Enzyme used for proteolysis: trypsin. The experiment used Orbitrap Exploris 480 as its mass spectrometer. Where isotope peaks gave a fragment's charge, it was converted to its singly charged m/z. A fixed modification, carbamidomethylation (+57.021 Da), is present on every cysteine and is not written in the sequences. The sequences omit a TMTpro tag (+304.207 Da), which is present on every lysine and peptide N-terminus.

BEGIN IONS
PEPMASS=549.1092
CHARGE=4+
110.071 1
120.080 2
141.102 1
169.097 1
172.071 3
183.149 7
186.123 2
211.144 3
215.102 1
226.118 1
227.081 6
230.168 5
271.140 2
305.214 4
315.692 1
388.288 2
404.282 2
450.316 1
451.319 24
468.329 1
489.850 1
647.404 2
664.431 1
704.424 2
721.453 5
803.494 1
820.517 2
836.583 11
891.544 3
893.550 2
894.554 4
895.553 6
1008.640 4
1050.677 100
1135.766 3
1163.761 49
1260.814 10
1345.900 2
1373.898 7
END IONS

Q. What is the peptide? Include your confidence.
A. VKVDIPIVGNVK
Match probability: 99%

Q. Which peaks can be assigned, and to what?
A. 172.071 -> internal GN | 183.149 -> internal IP-CO | 211.144 -> internal IP | 215.102 -> internal VD | 271.140 -> internal VGN | 305.214 -> cleaved tag | 404.282 -> b1 | 451.319 -> y1 | 468.329 -> b3++ | 647.404 -> y3-NH3 | 664.431 -> y3 | 704.424 -> y4-NH3 | 721.453 -> y4 | 803.494 -> y5-NH3 | 820.517 -> y5 | 836.583 -> b2 | 1050.677 -> b4 | 1135.766 -> a5 | 1163.761 -> b5 | 1260.814 -> b6 | 1345.900 -> a7 | 1373.898 -> b7